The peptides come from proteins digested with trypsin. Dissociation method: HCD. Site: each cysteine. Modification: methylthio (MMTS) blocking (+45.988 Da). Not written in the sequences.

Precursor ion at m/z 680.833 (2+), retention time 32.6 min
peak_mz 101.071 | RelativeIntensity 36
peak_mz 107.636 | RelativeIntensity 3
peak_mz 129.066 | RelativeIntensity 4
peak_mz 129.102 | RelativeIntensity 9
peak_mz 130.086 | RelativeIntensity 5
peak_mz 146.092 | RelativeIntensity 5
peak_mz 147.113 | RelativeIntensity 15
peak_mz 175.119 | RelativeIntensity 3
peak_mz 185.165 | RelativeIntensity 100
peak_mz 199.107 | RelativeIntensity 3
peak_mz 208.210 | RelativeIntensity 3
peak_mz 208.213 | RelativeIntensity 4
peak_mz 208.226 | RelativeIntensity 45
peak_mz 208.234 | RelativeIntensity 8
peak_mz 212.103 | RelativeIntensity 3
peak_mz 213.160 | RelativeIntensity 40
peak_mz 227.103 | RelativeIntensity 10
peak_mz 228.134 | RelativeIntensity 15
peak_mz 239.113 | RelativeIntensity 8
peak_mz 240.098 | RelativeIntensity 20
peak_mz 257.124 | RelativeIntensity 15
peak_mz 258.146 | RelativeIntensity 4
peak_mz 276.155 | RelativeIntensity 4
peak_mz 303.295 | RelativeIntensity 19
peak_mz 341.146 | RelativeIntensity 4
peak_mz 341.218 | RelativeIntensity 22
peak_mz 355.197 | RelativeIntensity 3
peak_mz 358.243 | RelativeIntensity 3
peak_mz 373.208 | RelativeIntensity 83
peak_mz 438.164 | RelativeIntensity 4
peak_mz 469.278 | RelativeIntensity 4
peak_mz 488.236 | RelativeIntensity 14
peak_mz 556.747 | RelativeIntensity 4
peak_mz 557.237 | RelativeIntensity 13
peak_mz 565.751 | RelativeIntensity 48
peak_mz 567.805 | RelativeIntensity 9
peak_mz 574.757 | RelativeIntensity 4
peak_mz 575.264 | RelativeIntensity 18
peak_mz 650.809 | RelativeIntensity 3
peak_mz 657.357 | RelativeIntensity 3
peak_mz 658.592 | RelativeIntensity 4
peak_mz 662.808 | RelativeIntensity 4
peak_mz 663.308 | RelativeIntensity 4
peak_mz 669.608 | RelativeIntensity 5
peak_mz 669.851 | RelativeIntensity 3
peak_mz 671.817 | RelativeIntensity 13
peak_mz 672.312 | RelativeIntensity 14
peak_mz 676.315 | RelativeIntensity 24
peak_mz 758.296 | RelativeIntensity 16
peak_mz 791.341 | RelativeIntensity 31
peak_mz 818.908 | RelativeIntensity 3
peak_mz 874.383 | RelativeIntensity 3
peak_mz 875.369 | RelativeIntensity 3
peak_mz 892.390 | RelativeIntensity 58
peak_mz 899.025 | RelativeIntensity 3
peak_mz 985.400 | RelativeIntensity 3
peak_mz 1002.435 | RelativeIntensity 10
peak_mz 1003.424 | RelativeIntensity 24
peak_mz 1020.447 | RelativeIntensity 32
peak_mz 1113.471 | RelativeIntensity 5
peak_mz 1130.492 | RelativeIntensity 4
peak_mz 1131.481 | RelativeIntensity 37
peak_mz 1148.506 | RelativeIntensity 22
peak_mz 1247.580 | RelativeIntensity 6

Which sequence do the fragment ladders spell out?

Given a precursor m/z of 680.833 and a charge of 2+, the neutral mass equals 1359.651 Da.

y fragments, read from the C-terminus, starting with one water and one proton (19.018):
y1 147.113: +128.095 = K
y2 276.155: +129.042 = E
y3 373.208: +97.053 = P
y4 488.236: +115.028 = D
y5 575.264: +87.028 = S
y6 676.315: +101.051 = T
y7 791.341: +115.026 = D
y8 892.390: +101.049 = T
y9 1020.447: +128.057 = Q
y10 1148.506: +128.059 = Q
y11 1247.580: +99.074 = V
Gap between the last y ion and the whole peptide (MH+): 113.08 = L/I

b ions, from the N-terminus, starting at a proton (1.007):
b2 213.160: +212.153 = a gap that could be L/I + V
b3 341.218: +128.058 = Q
b4 469.278: +128.060 = Q

Calculated mass 1359.652 Da; matched peptide IVQQTDTSDPEK. These steps cannot tell L from I.

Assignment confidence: 0.99
Labelled peaks: 101.071: Imm-Q, 129.102: y1-H2O, 130.086: y1-NH3, 147.113: y1, 185.165: a2, 199.107: internal PE-CO, 213.160: b2, 227.103: internal PE, 228.134: internal VQ, 257.124: internal QQ, 258.146: y2-H2O, 276.155: y2, 341.218: b3, 355.197: y3-H2O, 373.208: y3, 469.278: b4, 488.236: y4, 565.751: y10-H2O^2, 574.757: y10^2, 575.264: y5, 676.315: y6, 791.341: y7, 874.383: y8-H2O, 875.369: y8-NH3, 892.390: y8, 1002.435: y9-H2O, 1003.424: y9-NH3, 1020.447: y9, 1130.492: y10-H2O, 1131.481: y10-NH3, 1148.506: y10, 1247.580: y11